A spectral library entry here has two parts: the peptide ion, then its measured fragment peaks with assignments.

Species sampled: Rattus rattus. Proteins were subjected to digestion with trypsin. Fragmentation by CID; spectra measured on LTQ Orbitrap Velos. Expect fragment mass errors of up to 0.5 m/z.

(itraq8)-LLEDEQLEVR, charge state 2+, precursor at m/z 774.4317
    257.26/40 "y2-NH3"
    274.29/322 "y2"
    304.35/53
    305.33/65
    390.44/110 "a1"
    417.47/77
    418.41/695 "b1"
    419.40/71 "b1 M+1"
    451.41/116
    503.40/52 "a2"
    516.38/44 "y4"
    531.45/276 "b2"
    532.40/43 "b2 M+1"
    550.44/73
    626.47/70 "y5-H2O"
    627.40/55
    632.63/46 "a3"
    644.48/237 "y5"
    645.51/64 "y5 M+1"
    660.52/290 "b3"
    661.50/65 "b3 M+1"
    665.64/40
    776.54/57
    830.18/60
    844.68/38
    871.53/47 "y7-NH3"
    880.19/66
    888.55/382 "y7"
    889.55/146 "y7 M+1"
    904.64/161 "b5"
    936.37/66
    999.61/96 "y8-H2O"
    1000.63/42
    1009.40/40
    1017.60/483 "y8"
    1018.59/176 "y8 M+1"
    1032.65/140 "b6"
    1033.63/48 "b6 M+1"
    1130.65/999 "y9"
    1131.62/508 "y9 M+1"
    1132.64/48
    1145.70/112 "b7"
    1146.67/43 "b7 M+1"
    1243.70/975
    1244.68/591
    1245.76/43
    1274.70/419 "b8"
    1275.76/213 "b8 M+1"
    1325.74/50
    1327.70/74
    1328.68/51
    1329.70/170
    1330.71/141
    1373.64/80 "b9"
    1374.74/39 "b9 M+1"
    1385.76/46
    1387.78/50
    1399.79/39
    1401.74/75
    1403.81/74
    1404.78/79
    1405.72/70
    1406.77/46
    1407.76/48
Match probability: 0.99

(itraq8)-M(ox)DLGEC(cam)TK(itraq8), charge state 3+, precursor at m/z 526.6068
    175.10/45
    187.08/25
    201.15/20
    219.29/18
    276.81/32 "y2^2"
    302.36/53
    304.26/84
    305.30/35
    317.29/13
    326.74/16
    340.90/24
    347.26/24
    348.01/19
    356.91/109 "y3^2"
    369.36/37 "b4^2"
    415.34/17
    419.47/17
    420.34/14
    421.48/24 "y4^2"
    424.90/15
    433.86/146 "b5^2"
    442.43/40
    449.97/47 "y5^2"
    451.38/185 "y1"
    452.33/97
    468.25/13
    468.98/17
    484.45/67
    489.77/26
    490.41/999
    491.07/25
    492.13/13
    499.46/14
    503.34/15
    548.29/20
    552.36/161 "y2"
    553.34/25 "y2 M+1"
    564.07/58
    564.76/16
    567.27/70 "b2"
    575.32/13
    603.39/78
    604.50/19
    637.47/74
    648.40/14
    679.54/42
    680.44/198 "b3"
    681.43/32 "b3 M+1"
    712.46/97 "y3"
    713.47/28 "y3 M+1"
    729.42/14
    737.45/54 "b4"
    738.45/16 "b4 M+1"
    745.48/14
    746.48/63
    747.45/110
    748.47/32
    866.51/131 "b5"
    867.48/42 "b5 M+1"
    876.54/55
    877.54/18
    898.53/21 "y5"
    908.54/13
    1026.52/17 "b6"
Match probability: 0.99

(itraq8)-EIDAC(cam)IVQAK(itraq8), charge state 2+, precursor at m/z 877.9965
    434.32/549 "b1"
    435.31/81 "b1 M+1"
    451.34/403 "y1"
    519.16/83
    522.36/301 "y2"
    547.36/252 "b2"
    632.48/100 "y3-H2O"
    633.46/199 "y3-NH3"
    644.44/60 "b3-H2O"
    650.46/222 "y3"
    662.42/999 "b3"
    663.40/215 "b3 M+1"
    733.50/304 "b4"
    734.46/63 "b4 M+1"
    749.58/325 "y4"
    750.56/146 "y4 M+1"
    778.69/62
    779.60/79
    802.52/133
    803.59/61
    806.49/87
    833.37/60
    850.60/70
    893.52/367 "b5"
    894.52/84 "b5 M+1"
    915.60/144
    944.44/74
    1005.60/60 "y6-NH3"
    1006.62/518 "b6"
    1007.66/161 "b6 M+1"
    1022.65/213 "y6"
    1023.70/129 "y6 M+1"
    1093.72/673 "y7"
    1094.67/299 "y7 M+1"
    1105.65/494 "b7"
    1106.67/269 "b7 M+1"
    1208.71/306 "y8"
    1209.66/156 "y8 M+1"
    1233.67/362 "b8"
    1234.70/165 "b8 M+1"
    1303.90/62 "y9-H2O"
    1304.72/346 "b9"
    1305.67/150 "b9 M+1"
    1321.70/600 "y9"
    1322.69/295 "y9 M+1"
    1350.75/92
    1351.74/60
    1432.73/125
    1433.77/107
    1449.81/118
    1450.79/973
    1451.76/659
    1532.81/75
    1533.75/59
    1534.73/123
    1535.80/94
    1536.78/314
    1537.75/170
    1608.79/81
    1609.92/77
    1610.90/86
    1611.92/81
    1612.85/77
    1613.83/76
Match probability: 0.99